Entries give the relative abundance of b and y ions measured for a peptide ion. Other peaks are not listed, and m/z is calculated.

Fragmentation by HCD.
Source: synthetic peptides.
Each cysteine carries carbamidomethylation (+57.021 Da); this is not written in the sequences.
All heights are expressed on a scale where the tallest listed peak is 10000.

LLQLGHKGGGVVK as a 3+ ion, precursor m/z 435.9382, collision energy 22
[540.320]=10000 y11++
[596.862]=4651 y12++
[476.290]=2128 y10++
[227.175]=1936 b2
[419.748]=1043 y9++
[355.234]=487 b3
[516.314]=474 y6
[147.113]=383 y1
[580.351]=330 b12++
[322.708]=187 y7++
[391.238]=166 y8++
[530.817]=164 b11++
[644.409]=155 y7
[838.489]=152 y9
[246.181]=119 y2
[468.318]=51 b4
[662.398]=36 b6
[424.261]=36 b8++
[395.750]=35 b7++
[951.573]=25 y10

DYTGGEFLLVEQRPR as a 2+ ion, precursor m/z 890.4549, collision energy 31
[832.941]=10000 y14++
[556.331]=2922 y4
[272.172]=1975 y2
[579.343]=1794 y9++
[751.410]=1267 y13++
[279.098]=941 b2
[897.526]=795 y7
[784.442]=754 y6
[685.374]=735 y5
[700.886]=683 y12++
[770.299]=676 b7
[883.383]=674 b8
[623.231]=565 b6
[380.145]=396 b3
[175.119]=392 y1
[1010.611]=364 y8
[672.375]=362 y11++
[996.467]=351 b9
[505.809]=322 y8++
[1508.738]=291 b13
[1157.679]=278 y9
[428.273]=259 y3
[449.267]=248 y7++
[494.188]=245 b5
[1400.765]=169 y12
[643.864]=161 y10++
[1095.536]=135 b10
[1224.578]=120 b11
[1343.743]=101 y11
[1501.812]=66 y13
[437.167]=62 b4
[1286.722]=59 y10

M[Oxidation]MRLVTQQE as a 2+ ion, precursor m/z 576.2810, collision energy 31
[647.337]=10000 b5
[876.443]=6226 b7
[748.384]=4290 b6
[276.119]=3892 y2
[438.725]=2225 b7++
[148.060]=2167 y1
[548.268]=1884 b4
[435.184]=1182 b3
[502.754]=1044 b8++
[502.763]=1044 y8++
[1004.502]=912 b8
[1004.519]=912 y8
[873.479]=825 y7
[505.225]=763 y4
[374.696]=701 b6++
[324.172]=621 b5++
[404.178]=460 y3
[279.083]=252 b2
[274.638]=160 b4++
[717.378]=86 y6

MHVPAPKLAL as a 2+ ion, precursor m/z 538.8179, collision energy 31
[269.107]=10000 b2
[368.175]=7007 b3
[709.461]=4683 y7
[541.371]=3811 y5
[808.529]=1466 y8
[536.265]=634 b5
[612.408]=312 y6
[132.102]=259 y1
[203.139]=235 y2
[437.752]=156 b8++
[444.318]=153 y4
[633.318]=128 b6
[355.234]=121 y7++
[761.413]=120 b7
[945.534]=103 b9
[381.210]=90 b7++

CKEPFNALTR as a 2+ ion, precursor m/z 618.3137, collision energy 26
[818.452]=10000 y7
[418.175]=8950 b3
[289.133]=5811 b2
[947.495]=4204 y8
[175.119]=1516 y1
[276.167]=579 y2
[574.331]=511 y5

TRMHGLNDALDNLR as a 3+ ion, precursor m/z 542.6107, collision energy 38
[292.142]=10000 b5++
[463.219]=8809 b8++
[583.277]=8623 b5
[517.273]=8428 y4
[402.246]=8281 y3
[630.357]=7227 y5
[263.631]=6367 b4++
[701.394]=6235 y6
[526.255]=3857 b4
[175.119]=3770 y1
[930.464]=3596 y8
[405.706]=3538 b7++
[816.421]=3232 y7
[348.684]=1792 b6++
[258.156]=1631 b2
[389.197]=1582 b3
[696.361]=1533 b6
[925.431]=1404 b8
[555.280]=1254 b10++
[288.203]=960 y2
[498.738]=942 b9++
[810.404]=581 b7
[1100.569]=499 y10
[996.468]=360 b9
[1043.548]=298 y9
[612.793]=167 b11++
[315.682]=96 y5++

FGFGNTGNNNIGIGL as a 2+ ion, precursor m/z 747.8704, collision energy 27
[189.123]=10000 y2
[1193.533]=6763 b12
[1023.428]=4692 b10
[359.229]=3088 y4
[1136.512]=3064 b11
[132.102]=2388 y1
[302.207]=2031 y3
[472.313]=1299 y5
[1306.617]=992 b13
[523.230]=972 b5
[624.278]=631 b6
[205.097]=584 b2
[409.187]=524 b4
[909.385]=505 b9
[795.342]=505 b8
[1363.639]=381 b14
[352.166]=364 b3